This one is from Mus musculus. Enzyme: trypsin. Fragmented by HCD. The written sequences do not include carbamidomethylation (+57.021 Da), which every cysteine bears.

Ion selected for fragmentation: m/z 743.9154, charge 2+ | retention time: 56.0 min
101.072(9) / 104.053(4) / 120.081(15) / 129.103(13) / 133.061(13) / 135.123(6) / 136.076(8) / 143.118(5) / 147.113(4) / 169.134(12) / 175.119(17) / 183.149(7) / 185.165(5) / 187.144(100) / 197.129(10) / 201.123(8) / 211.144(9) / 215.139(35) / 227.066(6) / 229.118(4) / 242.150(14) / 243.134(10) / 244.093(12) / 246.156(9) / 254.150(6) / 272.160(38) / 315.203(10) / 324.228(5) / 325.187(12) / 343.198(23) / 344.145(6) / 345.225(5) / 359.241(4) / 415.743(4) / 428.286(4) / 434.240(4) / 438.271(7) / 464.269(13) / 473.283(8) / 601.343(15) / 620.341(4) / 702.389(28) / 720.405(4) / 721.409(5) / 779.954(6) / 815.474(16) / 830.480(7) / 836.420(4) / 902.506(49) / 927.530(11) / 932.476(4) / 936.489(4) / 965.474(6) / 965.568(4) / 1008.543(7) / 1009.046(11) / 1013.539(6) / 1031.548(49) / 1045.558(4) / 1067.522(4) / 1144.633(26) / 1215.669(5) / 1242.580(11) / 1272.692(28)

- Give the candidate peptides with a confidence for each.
  TLGALESLTQNLAR
Certainty: very high

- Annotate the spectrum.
  175.119 = y1, 246.156 = y2, 359.241 = y3, 473.283 = y4, 601.343 = y5, 702.389 = y6, 815.474 = y7, 902.506 = y8, 1031.548 = y9, 1144.633 = y10, 1215.669 = y11, 1272.692 = y12, 215.139 = b2, 272.160 = b3, 343.198 = b4, 1013.539 = y9-H2O, 197.129 = b2-H2O, 254.150 = b3-H2O, 325.187 = b4-H2O, 438.271 = b5-H2O, 187.144 = a2, 315.203 = a4, 201.123 = int SL, 242.150 = int LGA, 243.134 = int LE, 101.072 = imm. Q

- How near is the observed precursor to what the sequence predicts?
  The calculated m/z comes out at 743.9148, for an error of +0.8 ppm.

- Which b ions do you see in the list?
  b2, b3 and b4.

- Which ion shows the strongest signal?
  At m/z 187.144 the ion is a2, which denotes the first 2 residues (TL), charge 1+, minus CO.

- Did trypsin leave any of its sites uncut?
  There are none.